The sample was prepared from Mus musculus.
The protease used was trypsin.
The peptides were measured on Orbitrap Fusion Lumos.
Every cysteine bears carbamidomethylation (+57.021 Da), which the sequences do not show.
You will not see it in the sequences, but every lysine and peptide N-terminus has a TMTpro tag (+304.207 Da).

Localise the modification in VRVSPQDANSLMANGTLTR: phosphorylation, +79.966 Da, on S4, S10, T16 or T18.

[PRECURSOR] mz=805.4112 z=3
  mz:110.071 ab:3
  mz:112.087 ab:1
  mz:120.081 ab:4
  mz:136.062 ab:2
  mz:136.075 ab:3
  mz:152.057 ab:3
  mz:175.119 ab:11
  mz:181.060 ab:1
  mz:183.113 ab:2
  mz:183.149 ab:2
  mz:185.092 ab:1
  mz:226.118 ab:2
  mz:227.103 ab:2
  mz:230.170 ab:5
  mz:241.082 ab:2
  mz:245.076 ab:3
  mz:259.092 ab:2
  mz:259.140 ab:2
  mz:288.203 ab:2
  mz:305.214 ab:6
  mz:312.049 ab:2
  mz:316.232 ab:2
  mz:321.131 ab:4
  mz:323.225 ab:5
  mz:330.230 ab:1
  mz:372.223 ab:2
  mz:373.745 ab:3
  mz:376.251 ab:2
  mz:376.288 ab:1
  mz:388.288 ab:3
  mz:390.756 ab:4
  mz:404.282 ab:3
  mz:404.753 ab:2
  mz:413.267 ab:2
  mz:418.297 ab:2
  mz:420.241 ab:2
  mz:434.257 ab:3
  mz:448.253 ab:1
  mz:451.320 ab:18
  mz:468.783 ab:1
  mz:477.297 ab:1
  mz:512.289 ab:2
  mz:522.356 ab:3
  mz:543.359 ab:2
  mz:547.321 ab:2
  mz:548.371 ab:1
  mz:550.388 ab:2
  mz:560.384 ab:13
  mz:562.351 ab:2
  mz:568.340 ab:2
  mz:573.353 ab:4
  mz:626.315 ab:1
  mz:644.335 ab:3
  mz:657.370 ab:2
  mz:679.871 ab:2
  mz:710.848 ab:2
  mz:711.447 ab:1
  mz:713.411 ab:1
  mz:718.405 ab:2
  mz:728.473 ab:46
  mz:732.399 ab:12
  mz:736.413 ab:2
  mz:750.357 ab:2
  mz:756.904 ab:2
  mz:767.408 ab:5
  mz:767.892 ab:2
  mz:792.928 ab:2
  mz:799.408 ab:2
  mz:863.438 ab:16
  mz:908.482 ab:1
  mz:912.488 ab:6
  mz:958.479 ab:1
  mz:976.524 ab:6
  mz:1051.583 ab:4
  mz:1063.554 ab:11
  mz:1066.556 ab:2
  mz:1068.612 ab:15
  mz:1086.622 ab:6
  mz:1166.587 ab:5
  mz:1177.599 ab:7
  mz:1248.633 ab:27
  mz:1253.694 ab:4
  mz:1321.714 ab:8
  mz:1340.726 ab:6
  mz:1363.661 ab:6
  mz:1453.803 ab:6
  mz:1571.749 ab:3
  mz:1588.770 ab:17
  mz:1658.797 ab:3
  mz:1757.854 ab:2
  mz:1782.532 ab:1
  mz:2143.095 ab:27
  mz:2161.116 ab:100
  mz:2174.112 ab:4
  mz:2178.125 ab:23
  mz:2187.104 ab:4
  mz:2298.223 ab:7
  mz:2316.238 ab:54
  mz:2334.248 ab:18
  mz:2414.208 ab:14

S4 carries the modification: VRVS[+79.9663]PQDANSLMANGTLTR. It is S4, and not S10, that fits y10 at 1063.554, y12 at 1248.633 and y15 at 1588.770. Take y8 at 863.438, y12 at 1248.633 and y15 at 1588.770: this evidence fits S4 and not T16. Take y8 at 863.438, y12 at 1248.633 and y15 at 1588.770: this evidence fits S4 and not T18.

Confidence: high, 99%
Peak labels:
- y1, 175.119
- y5, 547.321
- y7, 732.399
- y8, 863.438
- y9, 976.524
- y10, 1063.554
- y11, 1177.599
- y12, 1248.633
- y13, 1363.661
- y15, 1588.770
- b1, 404.282
- b2, 560.384
- b3^2+, 330.230
- b7, 1166.587
- y2-17, 259.140
- y3-17, 372.223
- y6-17, 644.335
- y15-17, 1571.749
- b2-17, 543.359
- b4-98, 728.473
- b5-98^2+, 413.267
- b6-98^2+, 477.297
- b7-98, 1068.612
- b9-98, 1253.694
- b10-98, 1340.726
- b10-18^2+, 710.848
- b11-98, 1453.803
- b12-98^2+, 792.928
- a1, 376.288
- prec-18^3+, 799.408
- prec, 2414.208
- imm R-17, 112.087
- whole tag, 305.214